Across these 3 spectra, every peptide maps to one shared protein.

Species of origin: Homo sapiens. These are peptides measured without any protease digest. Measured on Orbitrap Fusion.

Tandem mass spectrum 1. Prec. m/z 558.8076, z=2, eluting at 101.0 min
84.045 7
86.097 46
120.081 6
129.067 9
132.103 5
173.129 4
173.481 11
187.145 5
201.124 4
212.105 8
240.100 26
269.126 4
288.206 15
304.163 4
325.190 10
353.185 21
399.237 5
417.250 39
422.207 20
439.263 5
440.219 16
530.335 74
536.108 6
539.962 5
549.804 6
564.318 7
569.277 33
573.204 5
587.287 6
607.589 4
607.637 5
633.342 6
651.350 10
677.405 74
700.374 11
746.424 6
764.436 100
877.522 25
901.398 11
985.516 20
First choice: [Gln->pyro-Glu]-QQLSFIERL
Confidence: almost certain, 99%
Assignments: y1+ at 132.103, y2+ at 288.206, y3+ at 417.250, y4+ at 530.335, y5+ at 677.405, y6+ at 764.436, y7+ at 877.522, y7++ at 439.263, b2+ at 240.100, b3+ at 353.185, b4+ at 440.219, b5+ at 587.287, b6+ at 700.374, b8+ at 985.516, y3-H2O+ at 399.237, y6-H2O+ at 746.424, b4-H2O+ at 422.207, b5-H2O+ at 569.277, a1+ at 84.045, a2+ at 212.105, a3+ at 325.190, precursor-H2O++ at 549.804, internal-LS-CO at 173.129, internal-LS at 201.124, imm(L/I) at 86.097, imm(F) at 120.081

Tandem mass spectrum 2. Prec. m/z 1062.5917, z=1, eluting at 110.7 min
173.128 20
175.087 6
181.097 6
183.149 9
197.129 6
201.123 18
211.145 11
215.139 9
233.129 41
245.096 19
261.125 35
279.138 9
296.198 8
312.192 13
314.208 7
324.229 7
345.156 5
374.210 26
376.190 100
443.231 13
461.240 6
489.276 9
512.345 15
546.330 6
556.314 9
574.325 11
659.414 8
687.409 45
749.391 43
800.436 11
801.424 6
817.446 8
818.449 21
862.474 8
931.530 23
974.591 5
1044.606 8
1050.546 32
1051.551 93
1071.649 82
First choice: SLLPYLPM[Oxidation]L
Confidence: almost certain, 99%
Assignments: y2+ at 279.138, y3+ at 376.190, y4+ at 489.276, y6+ at 749.391, y7+ at 862.474, b2+ at 201.123, b3+ at 314.208, b5+ at 574.325, b6+ at 687.409, y2-CH4SO+ at 215.139, y2-H2O+ at 261.125, y3-CH4SO+ at 312.192, b5-H2O+ at 556.314, a2+ at 173.128, a5+ at 546.330, a6+ at 659.414, internal-LLP at 324.229, internal-LPY at 374.210

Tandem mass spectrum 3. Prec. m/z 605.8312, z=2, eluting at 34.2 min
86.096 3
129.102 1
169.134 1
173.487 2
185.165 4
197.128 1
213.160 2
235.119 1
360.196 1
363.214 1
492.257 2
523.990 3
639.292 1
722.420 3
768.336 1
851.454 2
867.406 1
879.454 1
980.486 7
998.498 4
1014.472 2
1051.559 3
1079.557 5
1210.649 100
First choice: VIM[Oxidation]EPHKEVL
Confidence: almost certain, 99%
Assignments: y6+ at 722.420, y8+ at 998.498, b2+ at 213.160, b3+ at 360.196, b8+ at 980.486, b9+ at 1079.557, a2+ at 185.165, a9+ at 1051.559, precursor+ at 1210.649, imm(L/I) at 86.096

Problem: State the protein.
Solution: Transformation/transcription domain-associated protein (TRRAP, Q9Y4A5).